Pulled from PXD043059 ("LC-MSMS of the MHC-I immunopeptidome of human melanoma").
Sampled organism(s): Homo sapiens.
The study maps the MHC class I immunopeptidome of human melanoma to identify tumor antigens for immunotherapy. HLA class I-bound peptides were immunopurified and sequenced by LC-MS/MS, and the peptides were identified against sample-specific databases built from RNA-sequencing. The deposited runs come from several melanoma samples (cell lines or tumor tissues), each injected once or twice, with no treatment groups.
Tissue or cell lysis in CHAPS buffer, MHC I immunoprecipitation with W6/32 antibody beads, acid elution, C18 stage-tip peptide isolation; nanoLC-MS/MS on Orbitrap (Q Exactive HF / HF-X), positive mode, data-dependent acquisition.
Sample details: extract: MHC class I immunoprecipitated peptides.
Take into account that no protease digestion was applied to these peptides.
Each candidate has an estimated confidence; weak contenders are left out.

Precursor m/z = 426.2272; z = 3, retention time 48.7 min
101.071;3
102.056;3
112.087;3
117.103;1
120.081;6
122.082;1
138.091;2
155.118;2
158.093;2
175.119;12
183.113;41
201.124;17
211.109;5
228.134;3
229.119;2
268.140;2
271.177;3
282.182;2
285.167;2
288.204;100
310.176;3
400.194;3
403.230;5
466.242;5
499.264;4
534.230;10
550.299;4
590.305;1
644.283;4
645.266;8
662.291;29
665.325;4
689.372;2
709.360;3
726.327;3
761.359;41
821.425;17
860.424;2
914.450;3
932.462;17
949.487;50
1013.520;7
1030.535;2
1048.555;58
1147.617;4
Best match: EVVQRDFDLR, probability 99%
Elemental formula: C55H89N17O18
Monoisotopic mass: 1275.6571 Da
Error: +2.1 ppm
Protein: Melanophilin (MLPH, Q9BV36)
Location: 20-29
Measured neutral mass: 1275.660 Da
Fragment assignments: immonium Q = 101.071, a1 = 102.056, immonium R-NH3 = 112.087, immonium F = 120.081, y1-NH3 = 158.093, y1 = 175.119, a2 = 201.124, b2-H2O = 211.109, internal-VQ = 228.134, b2 = 229.119, y2-NH3 = 271.177, internal-QR = 285.167, y2 = 288.204, b3-H2O = 310.176, internal-QRD = 400.194, y3 = 403.230, y7-H2O²⁺ = 466.242, internal-VQRD = 499.264, internal-RDFD = 534.230, y4 = 550.299, y5 = 665.325, b6-H2O = 709.360, y6 = 821.425, y7-NH3 = 932.462, y7 = 949.487, y8-H2O = 1030.535, y8 = 1048.555, y9 = 1147.617